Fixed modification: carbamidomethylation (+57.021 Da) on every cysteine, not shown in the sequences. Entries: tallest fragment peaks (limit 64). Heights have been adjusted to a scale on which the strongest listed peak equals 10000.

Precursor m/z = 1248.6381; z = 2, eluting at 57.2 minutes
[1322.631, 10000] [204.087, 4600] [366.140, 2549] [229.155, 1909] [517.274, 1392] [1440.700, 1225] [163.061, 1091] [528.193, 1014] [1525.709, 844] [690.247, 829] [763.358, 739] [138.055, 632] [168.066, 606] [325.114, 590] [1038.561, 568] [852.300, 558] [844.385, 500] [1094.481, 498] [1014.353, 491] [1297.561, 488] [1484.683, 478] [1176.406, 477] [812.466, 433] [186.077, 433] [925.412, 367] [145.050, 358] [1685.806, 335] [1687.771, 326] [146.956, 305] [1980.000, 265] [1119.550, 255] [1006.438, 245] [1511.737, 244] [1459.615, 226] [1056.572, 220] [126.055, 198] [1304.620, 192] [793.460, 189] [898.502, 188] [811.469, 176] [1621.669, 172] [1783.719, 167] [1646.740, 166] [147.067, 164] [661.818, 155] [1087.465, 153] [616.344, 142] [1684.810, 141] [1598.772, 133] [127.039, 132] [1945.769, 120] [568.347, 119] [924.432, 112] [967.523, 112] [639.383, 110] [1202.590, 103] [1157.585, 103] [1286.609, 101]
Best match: VVNAAIATASSAPGESEEPVVPSASR, probability 90%
Chemical formula: C105H174N30O40 | Calculated monoisotopic mass: 2495.2504 Da | Protein: Spectrin beta chain (Sptbn2, Q68FG2) | Location: 2322-2347 | Organism: Mus musculus | Observed mass: 2495.262 Da | Residues whose order the peaks leave open: V1-I6, T8-A9, P13-E15, S16-E18, P19-V20, P22-R26
Identified fragments: [(517.27, "y5"), (568.35, "b6"), (616.34, "y6"), (639.38, "b7"), (793.46, "b9-H2O"), (811.47, "b9"), (812.47, "y8"), (898.50, "b10"), (967.52, "b11-H2O"), (1038.56, "b12-H2O"), (1056.57, "b12"), (1157.59, "y11"), (1440.70, "y14"), (1511.74, "y15"), (1598.77, "y16"), (1684.81, "b18"), (1685.81, "y17"), (1980.00, "b21")]

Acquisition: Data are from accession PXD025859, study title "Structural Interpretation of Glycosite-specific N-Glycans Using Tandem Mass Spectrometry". Sample details: organism: Mus musculus; material: brain; treatment: sialidase. Digest: trypsin. Spectra were acquired by HCD fragmentation; the instrument was Orbitrap Fusion Lumos.